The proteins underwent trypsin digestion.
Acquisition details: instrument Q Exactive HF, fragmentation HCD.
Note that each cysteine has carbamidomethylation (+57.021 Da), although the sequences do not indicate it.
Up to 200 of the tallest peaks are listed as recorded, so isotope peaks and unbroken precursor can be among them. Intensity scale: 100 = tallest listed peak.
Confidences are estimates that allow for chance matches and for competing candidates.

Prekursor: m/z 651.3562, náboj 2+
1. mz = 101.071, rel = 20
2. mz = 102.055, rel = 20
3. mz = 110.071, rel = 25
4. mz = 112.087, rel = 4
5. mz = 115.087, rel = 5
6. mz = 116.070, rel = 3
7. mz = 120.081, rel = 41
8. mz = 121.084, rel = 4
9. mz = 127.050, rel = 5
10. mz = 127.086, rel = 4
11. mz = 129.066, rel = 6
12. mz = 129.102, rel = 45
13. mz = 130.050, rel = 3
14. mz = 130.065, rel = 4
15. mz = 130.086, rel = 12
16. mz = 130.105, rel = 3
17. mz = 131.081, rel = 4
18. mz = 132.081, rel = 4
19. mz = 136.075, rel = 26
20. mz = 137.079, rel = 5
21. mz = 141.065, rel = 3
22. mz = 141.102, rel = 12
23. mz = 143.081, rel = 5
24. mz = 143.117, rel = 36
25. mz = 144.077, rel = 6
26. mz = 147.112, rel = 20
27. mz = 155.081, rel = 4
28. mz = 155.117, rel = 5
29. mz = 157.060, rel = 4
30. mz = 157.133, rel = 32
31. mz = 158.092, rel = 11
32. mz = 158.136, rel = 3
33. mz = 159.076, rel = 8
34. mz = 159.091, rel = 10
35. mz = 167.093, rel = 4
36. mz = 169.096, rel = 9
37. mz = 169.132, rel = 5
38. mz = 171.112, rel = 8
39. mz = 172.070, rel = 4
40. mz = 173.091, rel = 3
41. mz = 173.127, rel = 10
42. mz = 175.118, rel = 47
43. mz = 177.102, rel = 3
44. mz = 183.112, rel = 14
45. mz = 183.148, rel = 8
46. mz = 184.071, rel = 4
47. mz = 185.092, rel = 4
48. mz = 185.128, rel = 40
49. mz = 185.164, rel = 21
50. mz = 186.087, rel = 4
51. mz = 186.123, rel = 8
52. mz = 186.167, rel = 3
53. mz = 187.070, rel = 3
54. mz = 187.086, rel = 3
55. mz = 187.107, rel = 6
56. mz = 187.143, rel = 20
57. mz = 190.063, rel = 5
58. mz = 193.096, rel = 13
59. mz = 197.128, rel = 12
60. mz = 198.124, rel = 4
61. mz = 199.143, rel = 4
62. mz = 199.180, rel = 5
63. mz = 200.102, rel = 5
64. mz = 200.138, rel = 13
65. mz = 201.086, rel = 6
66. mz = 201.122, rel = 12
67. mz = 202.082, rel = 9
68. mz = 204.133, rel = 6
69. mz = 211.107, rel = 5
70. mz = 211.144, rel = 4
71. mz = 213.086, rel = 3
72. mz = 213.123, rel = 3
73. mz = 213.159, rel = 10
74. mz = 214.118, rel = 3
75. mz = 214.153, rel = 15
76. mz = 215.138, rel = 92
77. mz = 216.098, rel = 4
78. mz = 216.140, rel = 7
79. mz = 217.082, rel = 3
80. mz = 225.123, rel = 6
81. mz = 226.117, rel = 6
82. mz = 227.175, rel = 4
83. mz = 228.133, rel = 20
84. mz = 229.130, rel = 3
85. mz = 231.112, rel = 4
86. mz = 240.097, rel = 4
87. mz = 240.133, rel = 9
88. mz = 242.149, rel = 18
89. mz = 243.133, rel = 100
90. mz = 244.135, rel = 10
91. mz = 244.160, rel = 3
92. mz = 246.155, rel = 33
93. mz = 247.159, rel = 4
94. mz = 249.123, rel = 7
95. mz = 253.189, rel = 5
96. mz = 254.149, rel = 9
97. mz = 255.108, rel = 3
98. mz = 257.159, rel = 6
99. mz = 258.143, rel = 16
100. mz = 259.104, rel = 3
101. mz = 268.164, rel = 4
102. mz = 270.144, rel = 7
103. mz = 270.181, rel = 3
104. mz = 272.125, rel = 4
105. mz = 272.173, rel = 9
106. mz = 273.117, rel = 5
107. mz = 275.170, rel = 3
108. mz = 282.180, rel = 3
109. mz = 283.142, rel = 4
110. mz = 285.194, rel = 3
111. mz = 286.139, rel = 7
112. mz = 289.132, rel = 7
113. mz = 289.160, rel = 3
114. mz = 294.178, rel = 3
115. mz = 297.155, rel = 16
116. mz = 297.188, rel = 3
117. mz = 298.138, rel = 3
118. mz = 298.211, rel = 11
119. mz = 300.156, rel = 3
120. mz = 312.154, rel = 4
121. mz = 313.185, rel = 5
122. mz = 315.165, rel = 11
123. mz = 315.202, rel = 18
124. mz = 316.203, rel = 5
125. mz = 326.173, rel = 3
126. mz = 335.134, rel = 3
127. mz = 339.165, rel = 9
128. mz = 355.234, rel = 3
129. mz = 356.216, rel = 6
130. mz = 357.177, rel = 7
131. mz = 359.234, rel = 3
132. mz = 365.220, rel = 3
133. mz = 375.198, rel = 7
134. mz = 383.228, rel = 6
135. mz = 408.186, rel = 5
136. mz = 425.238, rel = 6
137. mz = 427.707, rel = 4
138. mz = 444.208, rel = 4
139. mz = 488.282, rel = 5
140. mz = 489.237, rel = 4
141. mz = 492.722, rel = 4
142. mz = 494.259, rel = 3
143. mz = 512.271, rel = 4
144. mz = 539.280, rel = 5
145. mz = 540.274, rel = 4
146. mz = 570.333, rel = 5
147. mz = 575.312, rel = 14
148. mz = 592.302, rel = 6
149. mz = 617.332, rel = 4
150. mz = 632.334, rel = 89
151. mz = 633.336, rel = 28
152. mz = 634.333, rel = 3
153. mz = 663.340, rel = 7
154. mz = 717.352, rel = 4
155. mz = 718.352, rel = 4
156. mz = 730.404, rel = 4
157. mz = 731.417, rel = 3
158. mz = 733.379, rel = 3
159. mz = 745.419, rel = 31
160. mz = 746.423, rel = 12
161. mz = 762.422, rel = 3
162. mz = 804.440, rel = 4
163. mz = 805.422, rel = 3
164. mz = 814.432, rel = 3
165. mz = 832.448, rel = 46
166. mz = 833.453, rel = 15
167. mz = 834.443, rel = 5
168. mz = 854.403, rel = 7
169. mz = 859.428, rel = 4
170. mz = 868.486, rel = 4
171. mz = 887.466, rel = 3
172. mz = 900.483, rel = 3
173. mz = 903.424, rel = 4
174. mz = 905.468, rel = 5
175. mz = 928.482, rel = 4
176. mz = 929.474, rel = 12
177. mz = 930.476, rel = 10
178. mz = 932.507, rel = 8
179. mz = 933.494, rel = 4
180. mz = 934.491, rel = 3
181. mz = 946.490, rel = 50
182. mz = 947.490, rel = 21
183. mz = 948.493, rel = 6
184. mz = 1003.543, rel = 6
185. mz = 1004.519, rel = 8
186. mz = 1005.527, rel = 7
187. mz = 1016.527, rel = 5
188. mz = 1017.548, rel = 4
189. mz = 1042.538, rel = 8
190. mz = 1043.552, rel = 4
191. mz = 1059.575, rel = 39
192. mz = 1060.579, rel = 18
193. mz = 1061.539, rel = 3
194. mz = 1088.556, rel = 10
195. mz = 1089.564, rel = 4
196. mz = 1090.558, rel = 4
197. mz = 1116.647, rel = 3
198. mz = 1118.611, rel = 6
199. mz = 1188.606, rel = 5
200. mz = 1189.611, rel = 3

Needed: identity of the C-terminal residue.
Arginine, written R.

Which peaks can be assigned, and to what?
ion	m/z
b2	243.13
a2	215.14
y6	632.33
y9	946.49
y1	175.12
y8	832.45
y10	1059.58
y2	246.16
y7	745.42
y6 iso1	633.34
y9 iso1	947.49
E immonium	102.06
y10 iso1	1060.58
int(LNS-H2O)	297.16
int(SIG)	258.14
y8 iso1	833.45
y5	575.31
y7 iso1	746.42
int(LNS)	315.17
y1-NH3	158.09
b2 iso1	244.14
int(ELN-H2O)	339.17
int(SIG-H2O)	240.13
y3	375.20
int(ELN)	357.18
a2 iso1	216.14
b3	356.22
b2-H2O	225.12
y9 iso2	948.49
b5-H2O	539.28
y4	488.28
y11	1188.61
int(ELNS)	444.21
y2 iso1	247.16
R-NH3 immonium	112.09
y9-H2O	928.48
y6 iso2	634.33
y11 iso1	1189.61
b8	814.43
y2-NH3	229.13

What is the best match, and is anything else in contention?
LELNSIGSLEAR
ID confidence: 0.99
Competing matches: none

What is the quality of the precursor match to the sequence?
theoretical_mz=651.3566; error=-0.6 ppm.

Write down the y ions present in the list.
y1, y2, y3, y4, y5, y6, y7, y8, y9, y10 and y11.